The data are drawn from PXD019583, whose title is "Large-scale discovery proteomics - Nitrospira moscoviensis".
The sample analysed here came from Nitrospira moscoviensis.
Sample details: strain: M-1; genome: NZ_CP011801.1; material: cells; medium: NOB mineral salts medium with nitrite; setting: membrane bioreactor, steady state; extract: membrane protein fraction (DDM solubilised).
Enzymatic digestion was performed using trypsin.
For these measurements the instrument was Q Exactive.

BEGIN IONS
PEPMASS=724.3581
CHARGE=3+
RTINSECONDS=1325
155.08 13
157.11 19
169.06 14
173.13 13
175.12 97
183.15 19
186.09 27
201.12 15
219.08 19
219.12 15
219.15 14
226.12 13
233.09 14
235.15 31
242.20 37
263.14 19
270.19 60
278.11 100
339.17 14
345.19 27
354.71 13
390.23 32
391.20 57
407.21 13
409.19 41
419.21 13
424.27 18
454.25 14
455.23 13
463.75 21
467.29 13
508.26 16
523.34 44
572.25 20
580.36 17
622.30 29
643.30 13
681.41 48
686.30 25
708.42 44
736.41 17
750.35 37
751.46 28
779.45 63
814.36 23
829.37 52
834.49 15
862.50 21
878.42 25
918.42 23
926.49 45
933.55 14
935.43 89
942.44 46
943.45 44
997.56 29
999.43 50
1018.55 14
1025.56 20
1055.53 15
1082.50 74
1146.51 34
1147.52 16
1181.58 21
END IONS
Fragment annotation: [(175.12, "y1"), (409.19, "y3"), (572.25, "y4"), (686.30, "y5"), (814.36, "y6"), (999.43, "y8"), (1146.51, "y9"), (270.19, "b2"), (424.27, "b4"), (523.34, "b5"), (580.36, "b6"), (708.42, "b7"), (354.71, "b7²⁺"), (779.45, "b8"), (390.23, "b8²⁺"), (926.49, "b9"), (463.75, "b9²⁺"), (1025.56, "b10"), (157.11, "y1-H2O"), (345.19, "y3-CH4SO"), (508.26, "y4-CH4SO"), (278.11, "y4-NH3²⁺"), (750.35, "y6-CH4SO"), (878.42, "y7-CH4SO"), (935.43, "y8-CH4SO"), (1082.50, "y9-CH4SO"), (1181.58, "y10-CH4SO"), (942.44, "y17-H2O²⁺"), (862.50, "b9-CH4SO"), (455.23, "b9-NH3²⁺"), (242.20, "a2"), (751.46, "a8"), (997.56, "a10"), (155.08, "int. PG"), (186.09, "int. GQ"), (219.08, "int. AM[Oxidation]")]
Putative peptide: RIPGVGQAM[Oxidation]VFGQQNYSM[Oxidation]R
ID confidence: very strong, 99%
Not ruled out: none in contention
PTMs: oxidation on M9 and oxidation on M18; Formula: C92H147N29O28S2; Precursor error: +5.2 ppm; Intensity explained: 69%; Bonds covered: 14 of 18; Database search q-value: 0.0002